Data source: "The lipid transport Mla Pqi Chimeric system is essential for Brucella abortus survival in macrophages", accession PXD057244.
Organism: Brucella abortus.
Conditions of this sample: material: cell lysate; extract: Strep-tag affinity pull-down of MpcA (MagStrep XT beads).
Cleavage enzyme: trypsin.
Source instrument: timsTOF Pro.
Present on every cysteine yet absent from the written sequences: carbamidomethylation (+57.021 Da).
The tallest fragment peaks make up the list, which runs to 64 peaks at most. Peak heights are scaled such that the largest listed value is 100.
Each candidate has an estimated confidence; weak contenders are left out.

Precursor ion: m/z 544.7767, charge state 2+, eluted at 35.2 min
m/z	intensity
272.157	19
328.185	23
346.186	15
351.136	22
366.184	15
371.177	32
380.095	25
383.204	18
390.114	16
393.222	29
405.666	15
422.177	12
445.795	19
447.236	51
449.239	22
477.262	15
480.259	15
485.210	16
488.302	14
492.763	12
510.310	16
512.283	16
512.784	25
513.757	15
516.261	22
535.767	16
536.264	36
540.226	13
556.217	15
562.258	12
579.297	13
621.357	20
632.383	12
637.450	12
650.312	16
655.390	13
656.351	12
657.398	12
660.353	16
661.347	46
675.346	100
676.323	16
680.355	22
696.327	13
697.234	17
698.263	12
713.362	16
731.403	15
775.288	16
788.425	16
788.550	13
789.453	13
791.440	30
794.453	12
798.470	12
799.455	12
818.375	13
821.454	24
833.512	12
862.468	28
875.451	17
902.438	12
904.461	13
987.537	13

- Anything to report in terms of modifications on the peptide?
  Negative.

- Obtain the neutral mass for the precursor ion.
  The value is 1087.539 Da, the product of (m/z − 1.00728) and 2.

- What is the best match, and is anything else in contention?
  WNILDTGNR
Match probability: 0.99

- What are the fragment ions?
  346.19 is y3, 447.24 is y4, 535.77 is parent-H2O(2+), 536.26 is parent-NH3(2+), 562.26 is y5, 675.35 is y6, 788.43 is y7

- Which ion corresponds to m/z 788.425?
  Peak at m/z 788.425, assigned y7: the last 7 residues (ILDTGNR), charge 1+.